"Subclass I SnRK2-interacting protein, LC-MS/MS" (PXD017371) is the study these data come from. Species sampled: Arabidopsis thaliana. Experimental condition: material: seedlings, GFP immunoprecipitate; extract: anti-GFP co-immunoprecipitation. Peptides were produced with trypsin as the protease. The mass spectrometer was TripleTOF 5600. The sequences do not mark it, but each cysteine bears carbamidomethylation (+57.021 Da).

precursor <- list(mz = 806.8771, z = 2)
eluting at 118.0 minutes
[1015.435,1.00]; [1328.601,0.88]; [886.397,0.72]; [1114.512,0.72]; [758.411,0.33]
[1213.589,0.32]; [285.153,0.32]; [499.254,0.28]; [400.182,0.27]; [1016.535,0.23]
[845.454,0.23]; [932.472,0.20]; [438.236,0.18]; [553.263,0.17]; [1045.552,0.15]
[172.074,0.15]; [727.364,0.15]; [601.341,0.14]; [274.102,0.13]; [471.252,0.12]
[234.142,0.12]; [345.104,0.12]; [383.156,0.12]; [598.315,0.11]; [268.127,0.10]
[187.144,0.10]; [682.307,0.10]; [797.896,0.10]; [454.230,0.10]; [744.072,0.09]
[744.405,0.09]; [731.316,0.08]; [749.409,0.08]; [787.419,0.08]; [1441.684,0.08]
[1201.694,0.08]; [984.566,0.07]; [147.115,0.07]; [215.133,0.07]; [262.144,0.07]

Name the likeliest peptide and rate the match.
NGIDVVEGFEDGFSK (0.99)

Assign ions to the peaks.
147.115 y(1), 172.074 b(2), 234.142 y(2), 268.127 b(3)-NH3, 285.153 b(3), 383.156 b(4)-NH3, 400.182 b(4), 438.236 y(4), 499.254 b(5), 553.263 y(5), 598.315 b(6), 682.307 y(6), 727.364 b(7), 886.397 y(8), 1015.435 y(9), 1114.512 y(10), 1213.589 y(11), 1328.601 y(12), 1441.684 y(13)

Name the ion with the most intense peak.
Assignment for m/z 1015.435: y(9), i.e. the last 9 residues (EGFEDGFSK), charge 1+.